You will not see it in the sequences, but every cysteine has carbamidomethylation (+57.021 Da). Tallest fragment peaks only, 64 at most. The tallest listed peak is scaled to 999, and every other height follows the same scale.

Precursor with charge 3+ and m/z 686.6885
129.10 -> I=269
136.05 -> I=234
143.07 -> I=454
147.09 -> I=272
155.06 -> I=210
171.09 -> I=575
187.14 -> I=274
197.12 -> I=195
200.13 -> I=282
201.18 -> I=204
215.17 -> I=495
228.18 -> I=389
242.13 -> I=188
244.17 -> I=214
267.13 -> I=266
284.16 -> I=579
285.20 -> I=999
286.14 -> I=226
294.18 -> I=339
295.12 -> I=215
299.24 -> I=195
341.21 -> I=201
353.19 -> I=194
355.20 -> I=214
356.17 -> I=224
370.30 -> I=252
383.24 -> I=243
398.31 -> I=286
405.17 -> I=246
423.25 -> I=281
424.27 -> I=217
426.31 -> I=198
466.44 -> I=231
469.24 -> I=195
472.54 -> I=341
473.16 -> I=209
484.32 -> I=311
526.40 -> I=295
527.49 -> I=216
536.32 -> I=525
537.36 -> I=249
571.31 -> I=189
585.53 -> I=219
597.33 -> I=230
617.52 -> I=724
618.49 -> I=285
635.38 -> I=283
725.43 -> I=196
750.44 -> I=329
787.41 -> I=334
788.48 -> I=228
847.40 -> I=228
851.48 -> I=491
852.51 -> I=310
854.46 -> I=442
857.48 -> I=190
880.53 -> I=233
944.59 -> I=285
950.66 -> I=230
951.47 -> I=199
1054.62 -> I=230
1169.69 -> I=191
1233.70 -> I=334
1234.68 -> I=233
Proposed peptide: AVNIAGIGEPGEVTDVIEM[Oxidation]K
Estimated confidence: 99%
PTMs: oxidation on M19 | Molecular formula: C88H148N22O32S | Theoretical neutral mass: 2057.0351 Da | Precursor error: +4.2 ppm | Matched intensity: 45% | Cleavages seen: 14 of 19 | From protein: Titin (TTN, Q8WZ42) | Residues: 17424-17443 | Protein's organism: Homo sapiens
Fragment ions: {"y1": 147.09, "y2": 294.18, "y3": 423.25, "y4": 536.32, "y5": 635.38, "y6": 750.44, "y7": 851.48, "y7²⁺": 426.31, "y8": 950.66, "y11": 1233.70, "y11²⁺": 617.52, "y18²⁺": 944.59, "b2": 171.09, "b3": 285.20, "b4": 398.31, "b5": 469.24, "b6": 526.40, "b3-H2O": 267.13, "a4": 370.30, "a2 or b3²⁺": 143.07, "y4 isotope": 537.36, "y7 isotope": 852.51, "y11 isotope": 1234.68}

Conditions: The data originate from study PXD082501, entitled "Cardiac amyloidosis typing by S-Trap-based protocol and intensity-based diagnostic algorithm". This one is from Homo sapiens. The peptides come from proteins digested with trypsin. Acquisition: HCD on Orbitrap Fusion. Fragment m/z values are accurate only to about 0.5.